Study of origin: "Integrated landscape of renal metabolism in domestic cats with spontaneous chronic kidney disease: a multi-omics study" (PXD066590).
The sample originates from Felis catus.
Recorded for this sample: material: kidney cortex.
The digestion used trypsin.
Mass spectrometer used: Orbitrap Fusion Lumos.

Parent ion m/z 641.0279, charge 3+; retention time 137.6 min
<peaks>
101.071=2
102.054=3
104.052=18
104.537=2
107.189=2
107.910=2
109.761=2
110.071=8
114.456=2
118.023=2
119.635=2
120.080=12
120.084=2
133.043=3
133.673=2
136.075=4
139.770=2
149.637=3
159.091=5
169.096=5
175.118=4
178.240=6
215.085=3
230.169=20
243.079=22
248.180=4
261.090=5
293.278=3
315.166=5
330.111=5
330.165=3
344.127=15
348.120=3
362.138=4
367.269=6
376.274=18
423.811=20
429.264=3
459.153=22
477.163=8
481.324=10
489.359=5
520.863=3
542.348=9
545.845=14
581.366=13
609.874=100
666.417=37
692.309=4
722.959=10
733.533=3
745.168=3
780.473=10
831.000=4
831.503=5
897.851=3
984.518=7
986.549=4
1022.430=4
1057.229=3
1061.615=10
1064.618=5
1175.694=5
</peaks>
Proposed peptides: {"[Acetyl]-SMTDLLGAEDIK[TMT6plex]K[TMT6plex]": "99%"}
Molecular formula: C78[13C]8H147N17[15N]2O27S; Share of listed intensity explained: 71%; Bonds covered: 11 of 12; Source protein: Parvalbumin alpha (PVALB, P80079); Taxon: Felis catus; Neutral mass: 1920.062 Da; Order not shown by the fragments: S1-M2
Annotated peaks:
376.27,y1
733.53,y2
367.27,y2++
423.81,y3++
481.32,y4++
545.85,y5++
581.37,y6++
609.87,y7++
666.42,y8++
722.96,y9++
780.47,y10++
831.00,y11++
261.09,b2
362.14,b3
477.16,b4
243.08,b2-H2O
344.13,b3-H2O
459.15,b4-H2O
102.05,a1
330.11,int. MTD-H2O
330.17,int. TDL
348.12,int. MTD
104.05,M immonium
230.17,cleaved tag
831.50,y11++ isotope